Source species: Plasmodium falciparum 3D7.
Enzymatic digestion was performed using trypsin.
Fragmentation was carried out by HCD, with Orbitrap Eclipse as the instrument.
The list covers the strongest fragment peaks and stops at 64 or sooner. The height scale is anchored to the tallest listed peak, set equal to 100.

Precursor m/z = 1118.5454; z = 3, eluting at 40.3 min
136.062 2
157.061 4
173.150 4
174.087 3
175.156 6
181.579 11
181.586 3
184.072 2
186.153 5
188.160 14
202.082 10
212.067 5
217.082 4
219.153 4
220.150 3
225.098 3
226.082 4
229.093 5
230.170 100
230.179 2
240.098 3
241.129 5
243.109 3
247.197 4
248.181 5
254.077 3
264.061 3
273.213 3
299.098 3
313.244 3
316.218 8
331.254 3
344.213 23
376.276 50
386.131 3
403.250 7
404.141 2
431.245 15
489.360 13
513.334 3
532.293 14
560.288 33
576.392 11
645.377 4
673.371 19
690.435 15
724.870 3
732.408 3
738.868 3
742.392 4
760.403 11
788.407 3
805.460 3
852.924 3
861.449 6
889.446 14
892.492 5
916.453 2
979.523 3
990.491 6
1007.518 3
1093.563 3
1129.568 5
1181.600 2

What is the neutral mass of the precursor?
It is 3352.614 Da, since (m/z − 1.00728) × 3 gives that value.

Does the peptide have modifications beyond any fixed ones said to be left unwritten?
Affirmative: a TMT 6/10/11-plex tag on the N-terminus and a TMT 6/10/11-plex tag on K26.

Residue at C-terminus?
K, that is, lysine.

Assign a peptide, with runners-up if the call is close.
[TMT6plex]-NSELSETRQNSVEQNNNSNSSDNSIK[TMT6plex] - 99%

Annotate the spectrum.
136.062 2 unknown
157.061 4 unknown
173.150 4 unknown
174.087 3 internal NS-CO
175.156 6 unknown
181.579 11 unknown
181.586 3 unknown
184.072 2 internal NS-H2O
186.153 5 unknown
188.160 14 unknown
202.082 10 internal NS
212.067 5 unknown
217.082 4 internal SE
219.153 4 unknown
220.150 3 unknown
225.098 3 unknown
226.082 4 unknown
229.093 5 internal NN
230.170 100 intact tag
230.179 2 unknown
240.098 3 unknown
241.129 5 unknown
243.109 3 internal QN
247.197 4 unknown
248.181 5 unknown
254.077 3 unknown
264.061 3 unknown
273.213 3 unknown
299.098 3 unknown
313.244 3 unknown
316.218 8 a1
331.254 3 unknown
344.213 23 b1
376.276 50 y1
386.131 3 unknown
403.250 7 a2
404.141 2 internal NSSD
431.245 15 b2
489.360 13 y2
513.334 3 unknown
532.293 14 a3
560.288 33 b3
576.392 11 y3
645.377 4 a4
673.371 19 b4
690.435 15 y4
724.870 3 unknown
732.408 3 a5
738.868 3 unknown
742.392 4 b5-H2O
760.403 11 b5
788.407 3 unknown
805.460 3 y5
852.924 3 unknown
861.449 6 a6
889.446 14 b6
892.492 5 y6
916.453 2 b14++
979.523 3 y7
990.491 6 b7
1007.518 3 unknown
1093.563 3 y8
1129.568 5 b8-NH3
1181.600 2 unknown